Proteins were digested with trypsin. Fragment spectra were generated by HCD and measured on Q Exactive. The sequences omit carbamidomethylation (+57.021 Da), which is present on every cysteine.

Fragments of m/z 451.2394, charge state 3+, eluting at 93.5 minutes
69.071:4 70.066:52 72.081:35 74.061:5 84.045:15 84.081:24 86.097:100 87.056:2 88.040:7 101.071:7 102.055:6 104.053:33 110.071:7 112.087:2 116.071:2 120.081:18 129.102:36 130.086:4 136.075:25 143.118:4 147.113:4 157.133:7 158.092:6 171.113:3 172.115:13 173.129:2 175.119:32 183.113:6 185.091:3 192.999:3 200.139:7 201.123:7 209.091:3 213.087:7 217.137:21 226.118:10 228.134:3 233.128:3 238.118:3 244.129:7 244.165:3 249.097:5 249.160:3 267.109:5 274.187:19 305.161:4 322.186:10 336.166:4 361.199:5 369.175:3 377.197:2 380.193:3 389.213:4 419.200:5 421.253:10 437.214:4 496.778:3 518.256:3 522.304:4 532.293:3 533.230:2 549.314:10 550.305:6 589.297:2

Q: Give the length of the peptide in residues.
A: Its length is 11 residues.

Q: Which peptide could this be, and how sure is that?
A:
  MLDKSEVQVFR (0.99)

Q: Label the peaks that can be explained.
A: {"86.097": "imm(L/I)", "72.081": "imm(V)", "104.053": "imm(M)", "175.119": "y1", "84.081": "imm(K-NH3)", "217.137": "a2", "120.081": "imm(F)", "84.045": "imm(E-H2O)", "421.253": "y3", "549.314": "y4", "322.186": "y2", "200.139": "internal VQ-CO", "244.129": "internal DK", "88.040": "imm(D)", "101.071": "imm(Q)", "102.055": "imm(E)", "158.092": "y1-NH3", "389.213": "y6^2+", "305.161": "y2-NH3", "228.134": "internal VQ", "532.293": "y4-NH3", "496.778": "y8^2+", "589.297": "b10^2+", "112.087": "imm(R-NH3)"}